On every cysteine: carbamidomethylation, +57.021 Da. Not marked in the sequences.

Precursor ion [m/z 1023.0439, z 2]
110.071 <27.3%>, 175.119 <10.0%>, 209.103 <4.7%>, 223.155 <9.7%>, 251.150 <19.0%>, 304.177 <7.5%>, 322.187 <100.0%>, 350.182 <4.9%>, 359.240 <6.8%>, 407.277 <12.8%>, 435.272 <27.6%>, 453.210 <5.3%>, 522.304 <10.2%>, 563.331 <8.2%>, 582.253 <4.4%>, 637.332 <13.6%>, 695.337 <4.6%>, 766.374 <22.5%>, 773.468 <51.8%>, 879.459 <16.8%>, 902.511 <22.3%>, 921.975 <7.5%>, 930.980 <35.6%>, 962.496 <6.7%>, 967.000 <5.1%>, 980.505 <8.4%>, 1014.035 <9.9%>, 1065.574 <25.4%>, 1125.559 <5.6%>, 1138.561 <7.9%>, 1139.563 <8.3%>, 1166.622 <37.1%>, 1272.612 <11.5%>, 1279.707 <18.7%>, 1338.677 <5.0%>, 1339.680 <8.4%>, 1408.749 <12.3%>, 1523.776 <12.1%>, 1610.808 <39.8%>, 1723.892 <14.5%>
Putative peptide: LAHLSDELTYEPLGFAIR
Certainty: 99%
Modified residues: none; Chemical formula: C94H145N23O28; Intensity explained: 93%; Backbone bonds with an ion: 13 of 17; Protein's organism: Sulfurospirillum multivorans; Observed mass: 2044.073 Da
Fragment annotation:
110.071 <27.3%> (imm. H), 175.119 <10.0%> (y1+), 209.103 <4.7%> (int(AH)), 223.155 <9.7%> (int(HL-CO)), 251.150 <19.0%> (int(HL)), 304.177 <7.5%> (b3-H2O+), 322.187 <100.0%> (b3+), 350.182 <4.9%> (?), 359.240 <6.8%> (y3+), 407.277 <12.8%> (a4+), 435.272 <27.6%> (b4+), 453.210 <5.3%> (int(HLSD)), 522.304 <10.2%> (b5+), 563.331 <8.2%> (y5+), 582.253 <4.4%> (?), 637.332 <13.6%> (b6+), 695.337 <4.6%> (?), 766.374 <22.5%> (b7+), 773.468 <51.8%> (y7+), 879.459 <16.8%> (b8+), 902.511 <22.3%> (y8+), 921.975 <7.5%> (y16-H2O++), 930.980 <35.6%> (y16++), 962.496 <6.7%> (b9-H2O+), 967.000 <5.1%> (?), 980.505 <8.4%> (b9+), 1014.035 <9.9%> (precursor-H2O++), 1065.574 <25.4%> (y9+), 1125.559 <5.6%> (b10-H2O+), 1138.561 <7.9%> (?), 1139.563 <8.3%> (?), 1166.622 <37.1%> (y10+), 1272.612 <11.5%> (b11+), 1279.707 <18.7%> (y11+), 1338.677 <5.0%> (?), 1339.680 <8.4%> (?), 1408.749 <12.3%> (y12+), 1523.776 <12.1%> (y13+), 1610.808 <39.8%> (y14+), 1723.892 <14.5%> (y15+)

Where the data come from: Species in the dataset: Sulfurospirillum multivorans and Sulfurospirillum cavolei NBRC 109482. Sample conditions: material: cells; extract: crude extract, short SDS gel cleanup. Proteolysis was carried out with trypsin. Peptides were fragmented with HCD and the spectra were recorded on Orbitrap Fusion.